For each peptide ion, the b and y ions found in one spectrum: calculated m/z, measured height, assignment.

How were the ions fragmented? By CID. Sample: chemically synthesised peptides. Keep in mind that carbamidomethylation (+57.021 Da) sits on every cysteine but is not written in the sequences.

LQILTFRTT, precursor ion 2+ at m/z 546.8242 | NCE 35
221.113   4 = y2
242.150   53 = b2
355.234   35 = b3
377.214   9 = y3
426.253   2 = y7^2
436.771   4 = b7^2
468.318   18 = b4
487.295   21 = b8^2
490.282   10 = y8^2
524.283   34 = y4
569.366   9 = b5
625.330   54 = y5
716.434   3 = b6
738.414   71 = y6
851.499   100 = y7
872.535   15 = b7
973.583   4 = b8
979.557   1 = y8

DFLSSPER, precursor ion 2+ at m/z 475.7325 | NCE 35
175.119   3 = y1
263.103   59 = b2
344.685   6 = y6^2
376.187   57 = b3
401.214   16 = y3
418.219   2 = y7^2
463.219   24 = b4
488.246   34 = y4
550.251   7 = b5
575.278   100 = y5
688.362   79 = y6
776.346   2 = b7

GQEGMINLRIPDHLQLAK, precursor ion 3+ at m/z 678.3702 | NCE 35
315.130   3 = b3
355.221   3 = y6^2
372.151   2 = b4
412.735   3 = y7^2
459.293   2 = y4
461.261   5 = y8^2
500.256   4 = b9^2
503.192   2 = b5
517.803   2 = y9^2
556.798   6 = b10^2
572.377   2 = y5
595.854   6 = y10^2
605.324   9 = b11^2
616.276   4 = b6
652.396   8 = y11^2
709.436   23 = y6
730.319   3 = b7
731.367   4 = b13^2
765.959   29 = y13^2
787.909   2 = b14^2
824.462   2 = y7
831.480   11 = y14^2
843.403   3 = b8
851.938   4 = b15^2
859.990   58 = y15^2
908.480   4 = b16^2
921.515   12 = y8
924.512   100 = y16^2
943.999   6 = b17^2
1034.599   2 = y9
1112.588   3 = b10
1209.641   2 = b11

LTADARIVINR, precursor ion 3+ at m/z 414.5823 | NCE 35
215.139   10 = b2
401.203   3 = b4
402.246   3 = y3
421.272   25 = y7^2
478.785   4 = y8^2
514.304   100 = y9^2
564.828   31 = y10^2

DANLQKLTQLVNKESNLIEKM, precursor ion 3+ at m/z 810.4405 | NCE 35
260.644   3 = y4^2
278.153   19 = y2
301.114   13 = b3
335.680   1 = b6^2
374.207   3 = y6^2
392.222   3 = b7^2
407.196   19 = y3
414.198   15 = b4
442.745   9 = b8^2
482.244   3 = y8^2
506.775   10 = b9^2
520.280   13 = y4
542.257   11 = b5
546.292   13 = y9^2
563.317   15 = b10^2
603.313   23 = y10^2
612.851   6 = b11^2
633.364   11 = y5
652.848   14 = y11^2
669.872   23 = b12^2
670.352   23 = b6
709.390   16 = y12^2
733.920   9 = b13^2
747.407   19 = y6
773.419   38 = y13^2
783.436   35 = b7
798.441   46 = b14^2
823.943   10 = y14^2
834.439   32 = y7
841.957   9 = b15^2
880.485   39 = y15^2
884.484   20 = b8
898.979   39 = b16^2
944.532   58 = y16^2
955.521   43 = b17^2
963.482   54 = y8
1008.562   61 = y17^2
1012.063   47 = b18^2
1012.542   68 = b9
1065.104   37 = y18^2
1076.584   100 = b19^2
1091.577   24 = y9
1122.125   8 = y19^2
1125.626   27 = b10
1140.632   33 = b20^2
1157.644   3 = y20^2
1205.620   44 = y10
1224.695   34 = b11
1304.688   13 = y11
1338.738   10 = b12
1417.772   3 = y12
1466.833   3 = b13

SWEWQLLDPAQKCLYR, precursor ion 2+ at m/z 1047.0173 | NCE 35
403.161   2 = b3
518.274   1 = y8^2
589.241   3 = b4
611.297   4 = y4
688.871   2 = y11^2
717.299   3 = b5
739.392   5 = y5
752.901   2 = y12^2
830.383   7 = b6
845.940   9 = y13^2
867.451   3 = y6
910.462   6 = y14^2
938.488   2 = y7
943.467   5 = b7
1003.501   4 = y15^2
1035.540   100 = y8
1058.494   2 = b8
1150.567   26 = y9
1263.651   19 = y10
1354.643   1 = b11
1376.735   13 = y11
1504.794   4 = y12
1755.852   1 = b14
1918.916   2 = b15

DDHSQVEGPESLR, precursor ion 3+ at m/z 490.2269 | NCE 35
175.119   8 = y1
231.061   1 = b2
288.203   8 = y2
292.109   7 = b5^2
301.169   93 = y5^2
329.680   100 = y6^2
341.643   38 = b6^2
368.120   3 = b3
375.235   26 = y3
394.201   22 = y7^2
406.164   57 = b7^2
434.675   72 = b8^2
443.735   12 = y8^2
455.152   12 = b4
483.202   7 = b9^2
504.278   17 = y4
507.764   4 = y9^2
547.723   14 = b10^2
551.280   12 = y10^2
583.211   22 = b5
591.239   8 = b11^2
601.330   60 = y5
619.810   6 = y11^2
647.781   6 = b12^2
658.352   79 = y6
677.323   1 = y12^2
682.279   43 = b6
787.394   18 = y7
811.322   40 = b7
868.343   28 = b8